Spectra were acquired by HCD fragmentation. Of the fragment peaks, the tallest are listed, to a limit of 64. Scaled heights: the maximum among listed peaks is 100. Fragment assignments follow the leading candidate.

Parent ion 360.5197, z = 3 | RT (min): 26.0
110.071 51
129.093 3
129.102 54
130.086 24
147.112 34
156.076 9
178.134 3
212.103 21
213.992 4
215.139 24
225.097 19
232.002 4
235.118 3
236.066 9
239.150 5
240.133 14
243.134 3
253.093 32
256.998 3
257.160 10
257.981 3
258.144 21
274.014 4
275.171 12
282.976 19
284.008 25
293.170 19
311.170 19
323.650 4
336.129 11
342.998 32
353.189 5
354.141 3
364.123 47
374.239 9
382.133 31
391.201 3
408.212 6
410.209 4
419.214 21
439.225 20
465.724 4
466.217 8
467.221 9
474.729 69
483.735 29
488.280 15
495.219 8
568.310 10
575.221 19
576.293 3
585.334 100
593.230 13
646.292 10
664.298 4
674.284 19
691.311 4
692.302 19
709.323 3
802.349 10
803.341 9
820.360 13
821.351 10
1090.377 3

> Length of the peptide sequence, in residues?
The peptide has 9 residues.

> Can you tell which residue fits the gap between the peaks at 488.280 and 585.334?
The gap equals 97.054 and corresponds to proline (P), which has a residue mass of 97.053.

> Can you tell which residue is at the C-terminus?
Residue: lysine (K).

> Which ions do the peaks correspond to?
y1 147.112, y2 275.171, y3 374.239, y4 488.280, y5 585.334, y5 2+ 293.170, y7 2+ 419.214, y8 2+ 483.735, b2 243.134, b4 495.219, b8 2+ 467.221, y1-H2O 129.102, y1-NH3 130.086, y2-H2O 257.160, y2-NH3 258.144, y5-NH3 568.310, y6-NH3 2+ 353.189, y7-H2O 2+ 410.209, y8-H2O 2+ 474.729, a2 215.139, int. PN 212.103, int. DH-CO 225.097, int. HP 235.118, int. DH 253.093, int. PNV 311.170, int. EDH-H2O 364.123, int. EDH 382.133, Imm-H 110.071

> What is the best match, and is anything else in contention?
LEDHPNVQK
Match confidence: 99%